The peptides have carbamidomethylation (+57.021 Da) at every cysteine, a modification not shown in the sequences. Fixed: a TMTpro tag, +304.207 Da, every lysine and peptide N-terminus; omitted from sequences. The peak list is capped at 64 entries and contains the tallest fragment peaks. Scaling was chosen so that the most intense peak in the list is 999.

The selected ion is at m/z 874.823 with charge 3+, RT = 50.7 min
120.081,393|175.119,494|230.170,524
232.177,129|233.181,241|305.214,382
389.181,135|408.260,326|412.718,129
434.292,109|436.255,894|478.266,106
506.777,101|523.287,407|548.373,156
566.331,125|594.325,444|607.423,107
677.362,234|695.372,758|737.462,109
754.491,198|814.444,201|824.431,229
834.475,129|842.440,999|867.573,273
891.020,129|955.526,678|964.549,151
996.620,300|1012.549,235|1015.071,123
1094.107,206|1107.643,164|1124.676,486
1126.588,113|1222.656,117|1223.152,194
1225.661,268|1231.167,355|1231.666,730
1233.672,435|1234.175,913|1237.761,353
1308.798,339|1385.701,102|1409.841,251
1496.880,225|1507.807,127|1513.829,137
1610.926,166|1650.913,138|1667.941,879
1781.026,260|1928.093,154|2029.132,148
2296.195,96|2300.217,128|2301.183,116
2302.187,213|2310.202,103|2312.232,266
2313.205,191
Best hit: MSATFIGNSTAIQELFKR 98%
PTMs: only the fixed ones
Elemental formula: C105[13C]14H194N26[15N]4O33S
Calculated monoisotopic mass: 2621.4496 Da
Bond coverage: 17 of 17
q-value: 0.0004
Residues whose order the peaks leave open: none
Ion assignments:
120.081,393 immonium F|175.119,494 y1|230.170,524 n/a
232.177,129 n/a|233.181,241 n/a|305.214,382 intact tag
389.181,135 n/a|408.260,326 a1|412.718,129 n/a
434.292,109 y4²⁺|436.255,894 b1|478.266,106 n/a
506.777,101 n/a|523.287,407 b2|548.373,156 n/a
566.331,125 a3|594.325,444 b3|607.423,107 y2
677.362,234 b4-H2O|695.372,758 b4|737.462,109 y3-NH3
754.491,198 y3|814.444,201 a5|824.431,229 b5-H2O
834.475,129 y12²⁺|842.440,999 b5|867.573,273 y4
891.020,129 y13²⁺|955.526,678 b6|964.549,151 y14²⁺
996.620,300 y5|1012.549,235 b7|1015.071,123 y15²⁺
1094.107,206 y17²⁺|1107.643,164 y6-NH3|1124.676,486 y6
1126.588,113 b8|1222.656,117 n/a|1223.152,194 n/a
1225.661,268 n/a|1231.167,355 n/a|1231.666,730 n/a
1233.672,435 n/a|1234.175,913 n/a|1237.761,353 y7
1308.798,339 y8|1385.701,102 b11|1409.841,251 y9
1496.880,225 y10|1507.807,127 n/a|1513.829,137 n/a
1610.926,166 y11|1650.913,138 y12-NH3|1667.941,879 y12
1781.026,260 y13|1928.093,154 y14|2029.132,148 y15
2296.195,96 n/a|2300.217,128 n/a|2301.183,116 n/a
2302.187,213 n/a|2310.202,103 n/a|2312.232,266 n/a
2313.205,191 n/a

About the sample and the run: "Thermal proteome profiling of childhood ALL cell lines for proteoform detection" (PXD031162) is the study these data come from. Organism of origin: Homo sapiens. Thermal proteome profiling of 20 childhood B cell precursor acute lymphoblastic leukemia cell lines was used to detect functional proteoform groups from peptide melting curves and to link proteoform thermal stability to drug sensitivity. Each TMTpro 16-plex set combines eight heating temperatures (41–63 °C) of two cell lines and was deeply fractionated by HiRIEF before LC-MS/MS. Recorded for this sample: material: cells; health: childhood B cell precursor acute lymphoblastic leukemia; extract: soluble protein after heat treatment; fraction: 56. The proteins had been digested by trypsin. Fragmentation by HCD; spectra measured on Q Exactive HF.